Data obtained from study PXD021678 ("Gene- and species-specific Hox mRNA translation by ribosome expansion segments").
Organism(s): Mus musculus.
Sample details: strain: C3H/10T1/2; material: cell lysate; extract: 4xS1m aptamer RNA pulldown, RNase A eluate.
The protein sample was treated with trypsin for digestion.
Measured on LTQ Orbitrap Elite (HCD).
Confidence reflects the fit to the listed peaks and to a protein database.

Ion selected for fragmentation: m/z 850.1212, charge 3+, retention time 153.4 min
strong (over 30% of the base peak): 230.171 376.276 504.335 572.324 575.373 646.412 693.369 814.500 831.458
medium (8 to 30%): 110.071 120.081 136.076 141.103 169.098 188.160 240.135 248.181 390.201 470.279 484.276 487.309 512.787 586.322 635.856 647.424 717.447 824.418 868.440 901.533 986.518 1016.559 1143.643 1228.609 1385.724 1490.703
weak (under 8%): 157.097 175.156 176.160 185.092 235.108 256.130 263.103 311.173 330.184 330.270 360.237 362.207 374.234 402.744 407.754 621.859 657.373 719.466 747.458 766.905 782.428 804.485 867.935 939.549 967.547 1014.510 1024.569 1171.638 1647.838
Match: (tmt)-C(cam)K(tmt)GYGFVDFDSPAAAQK(tmt)
Confidence: 0.99
Modified residues: a TMT 6/10/11-plex tag on the N-terminus, carbamidomethylation on C1, a TMT 6/10/11-plex tag on K2 and a TMT 6/10/11-plex tag on K17
Molecular formula: C107[13C]12H181N24[15N]3O32S
Matched intensity: 76%
Bond coverage: 16 of 16
Residues the ladder does not order: none
Peak identities:
ion	m/z
imm F	120.081
imm Y	136.076
internal-PA-CO	141.103
internal-SP-CO	157.097
internal-PA	169.098
internal-SP	185.092
intact tag	230.171
internal-DF-CO	235.108
internal-PAA	240.135
internal-SPA	256.130
internal-DF	263.103
internal-PAAA	311.173
a1	362.207
b2++	374.234
y1	376.276
b1	390.201
b3++	402.744
y6++	407.754
b4++	484.276
y2-NH3	487.309
y2	504.335
b5++	512.787
y3	575.373
b6++	586.322
b7++	635.856
y4	646.412
b8++	693.369
y5	717.447
a2	719.466
b2	747.458
b9++	766.905
b3	804.485
y6	814.500
b10++	824.418
b11++	867.935
b11++ isotope	868.440
y7	901.533
a4	939.549
b4	967.547
b15-NH3++	1014.510
y8	1016.559
b5	1024.569
a6	1143.643
b6	1171.638
b8	1385.724
b10	1647.838